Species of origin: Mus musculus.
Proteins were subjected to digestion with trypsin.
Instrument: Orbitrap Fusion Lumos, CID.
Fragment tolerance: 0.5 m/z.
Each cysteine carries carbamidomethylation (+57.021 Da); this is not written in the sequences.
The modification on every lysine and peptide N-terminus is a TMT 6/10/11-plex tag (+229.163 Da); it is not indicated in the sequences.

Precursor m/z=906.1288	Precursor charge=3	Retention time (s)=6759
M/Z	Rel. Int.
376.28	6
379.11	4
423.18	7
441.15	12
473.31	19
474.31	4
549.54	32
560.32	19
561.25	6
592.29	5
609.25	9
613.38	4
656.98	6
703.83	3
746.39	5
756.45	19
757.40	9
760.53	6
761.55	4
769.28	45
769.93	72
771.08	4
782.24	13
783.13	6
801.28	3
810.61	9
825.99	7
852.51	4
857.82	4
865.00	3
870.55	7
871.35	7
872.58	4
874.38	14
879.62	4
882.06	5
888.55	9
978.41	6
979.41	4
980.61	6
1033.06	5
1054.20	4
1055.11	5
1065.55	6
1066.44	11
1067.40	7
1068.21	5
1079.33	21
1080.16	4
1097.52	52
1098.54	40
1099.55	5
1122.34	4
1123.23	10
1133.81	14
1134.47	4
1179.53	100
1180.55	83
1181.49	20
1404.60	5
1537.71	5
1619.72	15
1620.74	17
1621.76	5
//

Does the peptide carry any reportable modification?
No, there is none to report.

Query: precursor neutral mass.
2715.365 Da, from (m/z − 1.00728) × 3.

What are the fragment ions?
376.28 y1 +K, 473.31 y2 +P, 560.32 y3 +S, 756.45 y5 +PV, 1097.52 y8 +PED, 549.54 y8(2+), 613.38 y9(2+) +Q, 656.98 y10(2+) +S, 1537.71 y12 +PQ, 769.28 y12(2+), 825.99 y13(2+) +I, 609.25 b3 +SYE, 441.15 b6(2+) +PSS, 1066.44 b8 +GE, 1179.53 b9 +I, 1404.60 b11 +PQ, 746.39 b12(2+) +S, 1619.72 b13 +Q, 810.61 b13(2+), 1079.33 b18(2+), 474.31 y2 isotope, 561.25 y3 isotope, 757.40 y5 isotope, 1067.40 b8 isotope, 1098.54 y8 isotope, 1180.55 b9 isotope, 1620.74 b13 isotope

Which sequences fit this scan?
SYEPSSGEIPQSQPEDPVSPK
Confidence: 0.99

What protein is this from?
480-kDa ankyrinG (Ank3, W6PPR4), residues 2165 to 2185.